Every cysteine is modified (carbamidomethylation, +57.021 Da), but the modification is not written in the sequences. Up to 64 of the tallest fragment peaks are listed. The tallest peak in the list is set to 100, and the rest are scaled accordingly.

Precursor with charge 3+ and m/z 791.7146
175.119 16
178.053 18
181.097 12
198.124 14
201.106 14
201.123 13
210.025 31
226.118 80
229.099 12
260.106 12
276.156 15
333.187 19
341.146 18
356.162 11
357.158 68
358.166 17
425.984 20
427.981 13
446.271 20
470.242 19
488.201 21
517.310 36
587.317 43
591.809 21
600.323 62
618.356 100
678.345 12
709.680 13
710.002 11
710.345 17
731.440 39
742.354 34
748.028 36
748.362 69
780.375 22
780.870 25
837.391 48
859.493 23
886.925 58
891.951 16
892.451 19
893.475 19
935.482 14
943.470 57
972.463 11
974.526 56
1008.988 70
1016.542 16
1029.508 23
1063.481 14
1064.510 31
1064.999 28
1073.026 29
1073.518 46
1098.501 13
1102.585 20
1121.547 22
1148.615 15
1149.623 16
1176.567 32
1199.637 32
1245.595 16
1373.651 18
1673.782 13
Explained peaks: 1008.988 [y15++], 748.362 [y17+++ iso1], 357.158 [b3], 886.925 [y13++], 943.470 [y14++], 837.391 [y12++], 1073.518 [y16++ iso1], 748.028 [y17+++], 1064.510 [y16-NH3++], 1073.026 [y16++], 780.870 [y11++ iso1], 780.375 [y11++], 1121.547 [y17++], 488.201 [b4], 470.242 [int. PQMI], 1373.651 [y10], 1245.595 [y9], 276.156 [y2], 201.106 [a2], 1673.782 [y12], 229.099 [b2], 972.463 [y7-NH3]
Peptide call: MPQMIVNWQQQQRENWEK
P(correct): 0.99
Mass error: +2.8 ppm; Intensity explained: 40%; Protein match: Large ribosomal subunit protein mL64 (GADD45GIP1, Q8TAE8); Residues the ladder does not order: Q10-W16, E17-K18

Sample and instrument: The study's record names Homo sapiens and Mus musculus. Digest: trypsin. The instrument used was Q Exactive.